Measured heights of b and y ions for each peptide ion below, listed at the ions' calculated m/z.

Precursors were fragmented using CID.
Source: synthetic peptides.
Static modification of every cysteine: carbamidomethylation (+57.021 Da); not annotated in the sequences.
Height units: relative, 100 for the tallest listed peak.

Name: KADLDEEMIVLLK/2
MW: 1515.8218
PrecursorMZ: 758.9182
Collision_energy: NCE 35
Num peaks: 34
260.197 22 y2
315.166 21 b3
358.741 3 y6^2+
373.281 33 y3
401.185 16 b7^2+
423.262 3 y7^2+
428.250 19 b4
466.705 7 b8^2+
472.349 30 y4
487.783 4 y8^2+
523.247 26 b9^2+
543.277 41 b5
545.297 8 y9^2+
572.781 33 b10^2+
585.433 22 y5
601.839 14 y10^2+
629.323 26 b11^2+
659.352 12 y11^2+
672.320 27 b6
685.865 8 b12^2+
694.871 29 y12^2+
716.474 55 y6
801.362 19 b7
845.516 44 y7
932.403 40 b8
974.559 69 y8
1045.487 70 b9
1089.586 71 y9
1144.555 100 b10
1202.670 41 y10
1257.640 88 b11
1317.697 53 y11
1370.724 48 b12
1388.734 69 y12

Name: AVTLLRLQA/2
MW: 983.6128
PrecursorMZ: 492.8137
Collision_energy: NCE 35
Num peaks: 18
171.113 7 b2
218.114 3 y2
272.160 8 b3
327.719 1 b6^2+
331.198 8 y3
357.237 4 y6^2+
384.261 3 b7^2+
385.245 10 b4
407.761 32 y7^2+
448.290 100 b8^2+
457.295 3 y8^2+
487.299 8 y4
498.329 2 b5
600.383 34 y5
654.430 14 b6
713.467 10 y6
767.514 13 b7
814.515 35 y7

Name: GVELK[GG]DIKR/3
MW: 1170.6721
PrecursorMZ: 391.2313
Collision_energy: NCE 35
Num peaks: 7
157.097 8 b2
208.653 5 y3^2+
286.140 2 b3
416.298 1 y3
443.777 20 y6^2+
499.287 21 b8^2+
508.298 100 y7^2+